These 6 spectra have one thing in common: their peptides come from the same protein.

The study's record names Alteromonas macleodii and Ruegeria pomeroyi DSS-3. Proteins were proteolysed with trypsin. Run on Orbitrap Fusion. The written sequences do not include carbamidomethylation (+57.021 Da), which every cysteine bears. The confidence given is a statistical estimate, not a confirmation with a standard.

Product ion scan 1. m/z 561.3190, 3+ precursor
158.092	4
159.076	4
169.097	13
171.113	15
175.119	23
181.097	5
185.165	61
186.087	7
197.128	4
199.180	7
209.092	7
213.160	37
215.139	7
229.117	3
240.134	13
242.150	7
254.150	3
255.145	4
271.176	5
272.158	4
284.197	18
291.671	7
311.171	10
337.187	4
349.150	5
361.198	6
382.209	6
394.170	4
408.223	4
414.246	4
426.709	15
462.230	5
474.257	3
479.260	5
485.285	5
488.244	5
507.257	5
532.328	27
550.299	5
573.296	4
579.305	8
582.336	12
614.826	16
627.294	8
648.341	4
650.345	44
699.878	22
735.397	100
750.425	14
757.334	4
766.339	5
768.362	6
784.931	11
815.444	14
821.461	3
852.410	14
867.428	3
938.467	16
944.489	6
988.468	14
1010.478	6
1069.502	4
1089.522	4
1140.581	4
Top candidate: LVAVAAGREPADMIIR 99%
Marked peaks: 175.119 = y1+, 532.328 = y4+, 815.444 = y7+, 408.223 = y7++, 944.489 = y8+, 579.305 = y10++, 614.826 = y11++, 650.345 = y12++, 699.878 = y13++, 735.397 = y14++, 784.931 = y15++, 213.160 = b2+, 284.197 = b3+, 158.092 = y1-NH3+, 271.176 = y2-NH3+, 1140.581 = y10-NH3+, 185.165 = a2+, 169.097 = PA internal, 171.113 = VA internal, 242.150 = AVA internal

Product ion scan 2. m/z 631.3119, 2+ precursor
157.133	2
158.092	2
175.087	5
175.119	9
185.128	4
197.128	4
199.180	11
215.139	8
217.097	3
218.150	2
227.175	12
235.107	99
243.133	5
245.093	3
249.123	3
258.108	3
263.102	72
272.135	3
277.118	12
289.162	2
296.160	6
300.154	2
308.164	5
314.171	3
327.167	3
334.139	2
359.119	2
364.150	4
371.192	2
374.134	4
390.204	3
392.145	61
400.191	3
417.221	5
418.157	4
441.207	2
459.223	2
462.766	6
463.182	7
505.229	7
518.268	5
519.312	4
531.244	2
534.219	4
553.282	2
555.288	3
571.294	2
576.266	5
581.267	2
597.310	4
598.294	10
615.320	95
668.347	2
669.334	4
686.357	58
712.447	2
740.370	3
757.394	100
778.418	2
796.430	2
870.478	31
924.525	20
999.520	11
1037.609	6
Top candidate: DFEIAAPTGANR 99%
Marked peaks: 175.119 = y1+, 289.162 = y2+, 417.221 = y4+, 518.268 = y5+, 615.320 = y6+, 308.164 = y6++, 686.357 = y7+, 757.394 = y8+, 870.478 = y9+, 999.520 = y10+, 263.102 = b2+, 392.145 = b3+, 505.229 = b4+, 576.266 = b5+, 158.092 = y1-NH3+, 272.135 = y2-NH3+, 400.191 = y4-NH3+, 597.310 = y6-H2O+, 598.294 = y6-NH3+, 668.347 = y7-H2O+, 669.334 = y7-NH3+, 740.370 = y8-NH3+, 245.093 = b2-H2O+, 374.134 = b3-H2O+, 235.107 = a2+, 364.150 = a3+, 157.133 = IA-CO internal, 185.128 = IA internal, 215.139 = EI-CO internal, 243.133 = EI internal, 249.123 = FE-CO internal, 277.118 = FE internal, 296.160 = EIA-H2O internal, 314.171 = EIA internal, 327.167 = APTG internal, 390.204 = FEI internal, 441.207 = PTGAN internal

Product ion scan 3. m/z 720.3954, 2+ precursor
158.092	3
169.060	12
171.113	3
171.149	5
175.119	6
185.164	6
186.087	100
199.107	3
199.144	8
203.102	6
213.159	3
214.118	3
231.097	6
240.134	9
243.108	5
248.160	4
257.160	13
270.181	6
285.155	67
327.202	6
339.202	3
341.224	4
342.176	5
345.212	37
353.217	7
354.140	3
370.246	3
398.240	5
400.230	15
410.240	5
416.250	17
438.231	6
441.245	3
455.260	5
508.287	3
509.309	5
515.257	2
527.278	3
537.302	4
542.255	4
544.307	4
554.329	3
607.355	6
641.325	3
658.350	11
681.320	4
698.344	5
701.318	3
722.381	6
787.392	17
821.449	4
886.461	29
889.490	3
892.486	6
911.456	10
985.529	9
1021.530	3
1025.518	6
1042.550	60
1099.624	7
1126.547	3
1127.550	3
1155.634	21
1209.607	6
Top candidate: ANVIGVVENQAPTK 99%
Marked peaks: 248.160 = y2+, 345.212 = y3+, 416.250 = y4+, 544.307 = y5+, 658.350 = y6+, 787.392 = y7+, 886.461 = y8+, 985.529 = y9+, 1042.550 = y10+, 1155.634 = y11+, 186.087 = b2+, 285.155 = b3+, 398.240 = b4+, 455.260 = b5+, 554.329 = b6+, 327.202 = y3-H2O+, 527.278 = y5-NH3+, 641.325 = y6-NH3+, 1025.518 = y10-NH3+, 169.060 = b2-NH3+, 438.231 = b5-NH3+, 537.302 = b6-NH3+, 158.092 = a2+, 257.160 = a3+, 370.246 = a4+, 171.113 = IG internal, 171.149 = VV-CO internal, 185.164 = VI-CO internal, 199.107 = PT internal, 199.144 = VV internal, 213.159 = VI internal, 214.118 = NV internal, 243.108 = NQ internal, 270.181 = VIG internal
Further peaks fit a co-eluting peptide: TESTEAVDVGLYR, charge 2, m/z 720.35; its peaks: 175.119 = y1+, 231.097 = b2+, 508.287 = y4+, 607.355 = y5+, 722.381 = y6+, 821.449 = y7+, 892.486 = y8+, 1021.530 = y9+, 1209.607 = y11+

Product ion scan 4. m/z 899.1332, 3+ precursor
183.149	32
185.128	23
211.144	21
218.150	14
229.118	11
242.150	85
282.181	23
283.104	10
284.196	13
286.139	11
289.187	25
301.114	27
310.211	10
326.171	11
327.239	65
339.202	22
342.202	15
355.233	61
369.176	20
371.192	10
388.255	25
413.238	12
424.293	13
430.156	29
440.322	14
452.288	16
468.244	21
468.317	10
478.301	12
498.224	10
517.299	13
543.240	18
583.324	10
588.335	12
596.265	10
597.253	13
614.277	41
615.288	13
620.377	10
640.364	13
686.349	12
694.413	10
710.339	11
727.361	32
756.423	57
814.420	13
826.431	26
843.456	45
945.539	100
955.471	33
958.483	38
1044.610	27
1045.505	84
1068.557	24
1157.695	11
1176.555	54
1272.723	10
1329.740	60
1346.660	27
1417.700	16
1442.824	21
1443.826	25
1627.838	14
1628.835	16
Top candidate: DGQELALVELPIAGLMSDSPAAEVAAK 99%
Marked peaks: 218.150 = y2+, 289.187 = y3+, 388.255 = y4+, 517.299 = y5+, 588.335 = y6+, 756.423 = y8+, 843.456 = y9+, 958.483 = y10+, 1176.555 = y12+, 1346.660 = y14+, 1417.700 = y15+, 1627.838 = y17+, 814.420 = y17++, 301.114 = b3+, 430.156 = b4+, 543.240 = b5+, 614.277 = b6+, 727.361 = b7+, 826.431 = b8+, 955.471 = b9+, 1068.557 = b10+, 283.104 = b3-H2O+, 596.265 = b6-H2O+, 597.253 = b6-NH3+, 710.339 = b7-NH3+, 183.149 = LP-CO internal, 185.128 = LA internal, 211.144 = LP internal, 229.118 = VE internal, 242.150 = IAG internal, 282.181 = PIA internal, 284.196 = ALV internal, 339.202 = PIAG internal, 342.202 = LVE internal, 355.233 = IAGL internal, 369.176 = PAAE internal, 371.192 = QEL internal, 413.238 = ALVE internal, 452.288 = PIAGL internal, 468.244 = PAAEV internal, 583.324 = PIAGLM internal, 1628.835 = y17+ isotope

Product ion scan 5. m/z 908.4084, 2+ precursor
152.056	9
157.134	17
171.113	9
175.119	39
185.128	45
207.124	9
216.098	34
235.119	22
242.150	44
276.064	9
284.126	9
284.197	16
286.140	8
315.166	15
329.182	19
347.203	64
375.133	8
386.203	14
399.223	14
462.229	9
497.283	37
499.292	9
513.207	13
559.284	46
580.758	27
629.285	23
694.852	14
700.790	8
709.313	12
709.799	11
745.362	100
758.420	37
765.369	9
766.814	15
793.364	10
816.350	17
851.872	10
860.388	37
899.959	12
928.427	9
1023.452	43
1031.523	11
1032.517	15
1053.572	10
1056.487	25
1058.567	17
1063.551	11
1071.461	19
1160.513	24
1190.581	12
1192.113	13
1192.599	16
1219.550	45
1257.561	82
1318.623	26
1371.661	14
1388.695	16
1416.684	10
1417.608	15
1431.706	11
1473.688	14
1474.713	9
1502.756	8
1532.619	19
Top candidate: IAVDCPHYDWPDTAR 99%
Marked peaks: 175.119 = y1+, 347.203 = y3+, 462.229 = y4+, 559.284 = y5+, 745.362 = y6+, 860.388 = y7+, 1023.452 = y8+, 1160.513 = y9+, 580.758 = y9++, 1257.561 = y10+, 629.285 = y10++, 1532.619 = y12+, 766.814 = y12++, 816.350 = y13++, 851.872 = y14++, 185.128 = b2+, 284.197 = b3+, 399.223 = b4+, 793.364 = b7+, 1071.461 = b9+, 700.790 = y11-NH3++, 157.134 = a2+, 765.369 = a7+, 171.113 = AV internal, 207.124 = PH-CO internal, 235.119 = PH internal, 276.064 = DC internal, 286.140 = AVD internal, 375.133 = VDC internal, 513.207 = PHYD internal

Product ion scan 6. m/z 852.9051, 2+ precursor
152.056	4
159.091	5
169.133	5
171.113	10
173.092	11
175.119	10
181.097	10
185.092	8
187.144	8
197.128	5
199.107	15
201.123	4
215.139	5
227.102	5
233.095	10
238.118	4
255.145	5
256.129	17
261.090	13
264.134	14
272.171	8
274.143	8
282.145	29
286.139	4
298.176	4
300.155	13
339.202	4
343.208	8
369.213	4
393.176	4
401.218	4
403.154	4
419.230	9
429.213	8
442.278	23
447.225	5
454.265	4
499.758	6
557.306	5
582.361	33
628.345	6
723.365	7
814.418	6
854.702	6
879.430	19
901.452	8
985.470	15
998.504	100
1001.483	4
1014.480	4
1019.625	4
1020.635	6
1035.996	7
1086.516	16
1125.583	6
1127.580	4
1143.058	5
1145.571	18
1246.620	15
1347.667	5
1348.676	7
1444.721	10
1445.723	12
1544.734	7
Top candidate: MEPTTFPSWADVAPR 99%
Marked peaks: 175.119 = y1+, 272.171 = y2+, 343.208 = y3+, 442.278 = y4+, 557.306 = y5+, 628.345 = y6+, 814.418 = y7+, 901.452 = y8+, 998.504 = y9+, 499.758 = y9++, 1145.571 = y10+, 1246.620 = y11+, 1347.667 = y12+, 1444.721 = y13+, 261.090 = b2+, 255.145 = y2-NH3+, 233.095 = a2+, 171.113 = VA internal, 181.097 = PT-H2O internal, 185.092 = PS internal, 199.107 = PT internal, 227.102 = EP internal, 282.145 = PTT-H2O internal, 286.139 = ADV internal, 300.155 = PTT internal, 447.225 = PTTF internal, 159.091 = W immonium, 1348.676 = y12+ isotope, 1445.723 = y13+ isotope

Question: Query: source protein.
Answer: Adenine deaminase (ade, Q5LM18, Ruegeria pomeroyi).

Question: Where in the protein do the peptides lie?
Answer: MEPTTFPSWADVAPR (1-15), LVAVAAGREPADMIIR (16-31), IAVDCPHYDWPDTAR (374-388), DFEIAAPTGANR (401-412), ANVIGVVENQAPTK (415-428), DGQELALVELPIAGLMSDSPAAEVAAK (521-547).

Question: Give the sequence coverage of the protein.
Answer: Coverage 16% (99/603 residues).